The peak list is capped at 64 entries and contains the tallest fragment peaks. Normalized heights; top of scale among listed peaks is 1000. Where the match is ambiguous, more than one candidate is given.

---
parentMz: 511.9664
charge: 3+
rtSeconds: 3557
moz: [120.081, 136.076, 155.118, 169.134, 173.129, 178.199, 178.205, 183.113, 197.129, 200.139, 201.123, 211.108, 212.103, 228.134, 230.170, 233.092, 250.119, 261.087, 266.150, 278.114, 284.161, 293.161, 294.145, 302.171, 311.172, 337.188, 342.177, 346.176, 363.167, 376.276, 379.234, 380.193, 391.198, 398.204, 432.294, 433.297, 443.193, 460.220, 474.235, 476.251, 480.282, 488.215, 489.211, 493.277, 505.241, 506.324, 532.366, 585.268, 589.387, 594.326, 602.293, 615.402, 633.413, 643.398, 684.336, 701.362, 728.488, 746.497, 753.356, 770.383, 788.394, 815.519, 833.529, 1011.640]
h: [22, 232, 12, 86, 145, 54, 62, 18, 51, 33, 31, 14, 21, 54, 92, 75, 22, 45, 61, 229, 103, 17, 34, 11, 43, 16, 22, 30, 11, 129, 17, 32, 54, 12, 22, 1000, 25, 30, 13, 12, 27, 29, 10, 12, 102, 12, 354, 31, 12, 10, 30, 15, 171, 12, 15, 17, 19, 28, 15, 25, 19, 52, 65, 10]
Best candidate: YNINPVSLTVGK[TMT6plex]
ID confidence: 99%
Modified residues: a TMT 6/10/11-plex tag on K12 | Theoretical neutral mass: 1532.8765 Da | Bonds covered: 10 of 11 | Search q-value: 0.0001 | Species: Mus musculus
Fragment ions:
y2 433.297
y3 532.366
immonium Y 136.076
b2 278.114
y4 633.413
int SL-CO 173.129
y1 376.276
int PVS 284.161
b4 505.241
intact tag 230.170
int PV-CO 169.134
y6 833.529
int PVS-H2O 266.150
b3 391.198
int NI 228.134
y6-H2O 815.519
int PV 197.129
b2-NH3 261.087
int NPV 311.172
int NI-CO 200.139
int SL 201.123
b5-NH3 585.268
b5 602.293
b4-NH3 488.215
y5 746.497
b7-H2O 770.383
a2 250.119
int NIN 342.177
int NP 212.103
y5-H2O 728.488
b7 788.394
int SL-H2O 183.113
b6 701.362
y4-H2O 615.402
b6-NH3 684.336
y8-H2O^2 506.324
int NPVS 398.204
int SLT 302.171
y8-H2O 1011.640

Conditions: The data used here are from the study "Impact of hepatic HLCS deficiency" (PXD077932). The material is from Mus musculus. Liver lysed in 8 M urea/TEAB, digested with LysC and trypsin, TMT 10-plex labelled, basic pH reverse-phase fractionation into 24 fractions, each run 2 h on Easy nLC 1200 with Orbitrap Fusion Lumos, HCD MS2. Peptides were produced with trypsin as the protease. Fragmentation was carried out by HCD, with Orbitrap Fusion Lumos as the instrument.